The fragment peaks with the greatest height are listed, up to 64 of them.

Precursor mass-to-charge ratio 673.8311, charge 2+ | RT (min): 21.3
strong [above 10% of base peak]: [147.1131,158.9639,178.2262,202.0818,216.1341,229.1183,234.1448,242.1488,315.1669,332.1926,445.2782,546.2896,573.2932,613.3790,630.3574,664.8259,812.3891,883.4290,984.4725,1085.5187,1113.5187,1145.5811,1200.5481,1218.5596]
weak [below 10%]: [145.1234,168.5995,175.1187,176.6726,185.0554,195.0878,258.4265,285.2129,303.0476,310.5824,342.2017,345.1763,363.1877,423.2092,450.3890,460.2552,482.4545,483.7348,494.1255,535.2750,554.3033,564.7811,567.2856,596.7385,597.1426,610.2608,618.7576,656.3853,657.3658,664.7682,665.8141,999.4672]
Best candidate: SNPVREEATESK
Reliability: 99%
Calculated monoisotopic mass: 1345.6474 Da
Explained intensity: 57%
Species: Mus musculus
Neutral mass: 1345.648 Da
Matched peaks:
- y1 +K, 147.11
- y2 +S, 234.14
- y3 +E, 363.19
- y5 +AT, 535.28
- y10, 1145.58
- y10^2+, 573.29
- b2 +SN, 202.08
- b5 +PVR, 554.30
- b7 +EE, 812.39
- b8 +A, 883.43
- b9 +T, 984.47
- b10 +E, 1113.52
- b11 +S, 1200.55
- y2-H2O, 216.13
- y3-H2O, 345.18
- y10-NH3^2+, 564.78
- b2-NH3, 185.06
- b9-H2O^2+, 483.73
- a10, 1085.52
- parent-H2O^2+, 664.83

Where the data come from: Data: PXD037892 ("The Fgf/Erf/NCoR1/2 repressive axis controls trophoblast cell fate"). The specimen is from Mus musculus. The study asks how Fgf/Erk signalling inhibition in mouse trophoblast stem cells turns the repressor Erf into a partner of the NCoR1/2 co-repressor complex to drive differentiation. Flag-tagged Erf or Tbl1x was pulled down from nuclear extracts of PD0325901-treated cells and interactors were identified by mass spectrometry. These two runs are Tbl1x-3xFlag pull-downs after PD treatment. Recorded for this sample: strain: TSGFP trophoblast stem cell line; material: trophoblast stem cells; genotype: Tbl1x-3xFlag overexpression; treatment: PD0325901; dose: 3 µM; extract: anti-FLAG co-immunoprecipitation of nuclear extract, on-bead digest; method: Orbitrap Fusion Lumos. Digestion was done with trypsin. How were the ions fragmented? By HCD.